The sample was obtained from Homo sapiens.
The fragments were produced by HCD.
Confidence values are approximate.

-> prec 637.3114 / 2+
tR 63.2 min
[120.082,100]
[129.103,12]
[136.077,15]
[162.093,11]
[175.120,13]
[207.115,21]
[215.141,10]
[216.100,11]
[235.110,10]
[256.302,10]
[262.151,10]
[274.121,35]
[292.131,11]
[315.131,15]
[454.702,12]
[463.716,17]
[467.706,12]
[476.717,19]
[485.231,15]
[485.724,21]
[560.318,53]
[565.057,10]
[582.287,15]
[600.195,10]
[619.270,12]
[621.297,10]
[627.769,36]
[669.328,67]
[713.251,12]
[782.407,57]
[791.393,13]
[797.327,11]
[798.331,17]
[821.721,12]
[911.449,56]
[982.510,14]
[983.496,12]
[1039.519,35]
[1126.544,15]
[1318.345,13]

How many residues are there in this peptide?
It has 12 residues.

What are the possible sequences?
FSGAEISGNYTK - 99%

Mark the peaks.
120.082 [imm F] | 129.103 [y1-H2O] | 136.077 [imm Y] | 207.115 [a2] | 216.100 [internal SGA] | 235.110 [b2] | 274.121 [b3-H2O] | 292.131 [b3] | 582.287 [y5] | 669.328 [y6] | 782.407 [y7] | 911.449 [y8] | 1039.519 [y10] | 1126.544 [y11]